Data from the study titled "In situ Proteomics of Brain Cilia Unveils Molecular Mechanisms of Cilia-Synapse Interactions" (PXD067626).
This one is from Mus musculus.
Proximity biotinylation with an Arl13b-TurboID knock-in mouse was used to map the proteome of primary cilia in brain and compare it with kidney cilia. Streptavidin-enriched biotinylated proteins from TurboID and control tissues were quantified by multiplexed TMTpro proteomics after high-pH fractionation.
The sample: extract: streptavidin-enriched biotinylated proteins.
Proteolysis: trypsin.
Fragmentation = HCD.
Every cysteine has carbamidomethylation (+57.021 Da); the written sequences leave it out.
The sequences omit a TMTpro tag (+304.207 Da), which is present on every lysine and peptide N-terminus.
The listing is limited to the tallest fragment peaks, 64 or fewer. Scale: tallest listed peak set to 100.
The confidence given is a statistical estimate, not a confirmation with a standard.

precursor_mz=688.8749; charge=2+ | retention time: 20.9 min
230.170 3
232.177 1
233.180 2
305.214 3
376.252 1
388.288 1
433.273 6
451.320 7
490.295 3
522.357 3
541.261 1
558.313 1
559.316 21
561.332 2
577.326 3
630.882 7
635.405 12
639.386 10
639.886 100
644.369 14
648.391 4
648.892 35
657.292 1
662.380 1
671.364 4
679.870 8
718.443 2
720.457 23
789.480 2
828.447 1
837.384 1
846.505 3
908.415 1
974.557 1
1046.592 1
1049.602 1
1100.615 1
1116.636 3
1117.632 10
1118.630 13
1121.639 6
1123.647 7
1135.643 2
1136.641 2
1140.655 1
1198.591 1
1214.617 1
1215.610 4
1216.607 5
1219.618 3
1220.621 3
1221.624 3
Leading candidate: QGS(+79.97)PTAK, secure, 99%
PTMs: phosphorylation on S3; Elemental formula: C44[13C]14H100N11[15N]4O20P; Mass error: -0.4 ppm; Intensity explained: 51%; Bond coverage: 5 of 6; Protein match: IQ motif and SEC7 domain-containing protein 3 (Iqsec3, Q3TES0); Observed mass: 1375.735 Da; Residues the ladder does not order: P4-T5
Peaks accounted for: 451.320 is y1, 522.357 is y2, 720.457 is y4, 433.273 is b1, 490.295 is b2, 657.292 is b3, 789.480 is y5-H3PO4, 846.505 is y6-H3PO4, 559.316 is b3-H3PO4, 837.384 is b5-H2O, 828.447 is b6-H3PO4, 908.415 is b6-H2O, 639.886 is parent-H3PO4++, 679.870 is parent-H2O++, 305.214 is cleaved tag